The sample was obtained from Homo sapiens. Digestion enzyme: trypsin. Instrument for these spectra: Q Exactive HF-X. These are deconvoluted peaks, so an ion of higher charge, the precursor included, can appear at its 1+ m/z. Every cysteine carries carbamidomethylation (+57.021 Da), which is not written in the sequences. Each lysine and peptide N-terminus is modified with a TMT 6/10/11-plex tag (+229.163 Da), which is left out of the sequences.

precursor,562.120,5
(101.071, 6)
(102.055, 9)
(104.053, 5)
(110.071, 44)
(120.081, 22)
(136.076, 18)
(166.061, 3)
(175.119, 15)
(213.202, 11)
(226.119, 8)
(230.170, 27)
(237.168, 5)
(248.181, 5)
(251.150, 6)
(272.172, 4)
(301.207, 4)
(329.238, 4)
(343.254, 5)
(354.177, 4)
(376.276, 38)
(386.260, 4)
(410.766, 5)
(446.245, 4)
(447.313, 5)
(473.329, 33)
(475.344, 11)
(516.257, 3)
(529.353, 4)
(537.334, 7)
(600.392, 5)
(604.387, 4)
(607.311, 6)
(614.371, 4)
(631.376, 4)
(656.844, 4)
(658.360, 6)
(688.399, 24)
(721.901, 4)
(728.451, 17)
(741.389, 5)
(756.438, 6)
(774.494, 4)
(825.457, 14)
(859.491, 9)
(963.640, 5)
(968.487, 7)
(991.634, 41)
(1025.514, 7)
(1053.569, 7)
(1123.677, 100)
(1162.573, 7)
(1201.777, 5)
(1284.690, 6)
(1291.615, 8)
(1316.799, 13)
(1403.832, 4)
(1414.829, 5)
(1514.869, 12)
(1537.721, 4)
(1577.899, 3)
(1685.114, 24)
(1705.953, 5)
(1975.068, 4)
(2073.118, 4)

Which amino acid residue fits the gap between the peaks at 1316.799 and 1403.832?
The distance between the peaks is 87.033, which fits the residue mass of serine (S), 87.032.

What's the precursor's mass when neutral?
From (m/z − 1.00728) × 5 we get 2805.564 Da.

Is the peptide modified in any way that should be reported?
No, none to report.

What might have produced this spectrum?
GVFTKPIDSSSQPQQQFPK
Probability: 99%

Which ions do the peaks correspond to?
m/z 376.276: y1
m/z 473.329: y2
m/z 237.168: y2^2
m/z 386.260: b2
m/z 991.634: b5
m/z 1201.777: b7
m/z 1316.799: b8
m/z 1403.832: b9
m/z 1577.899: b11
m/z 1705.953: b12
m/z 859.491: y5-NH3
m/z 963.640: a5
m/z 354.177: int(QPQ)
m/z 101.071: immonium Q
m/z 120.081: immonium F
m/z 230.170: tag ion

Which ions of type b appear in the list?
b2, b5, b7, b8, b9, b11 and b12.

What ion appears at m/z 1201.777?
m/z 1201.777 represents b7, namely the first 7 residues (GVFTKPI), charge 1+.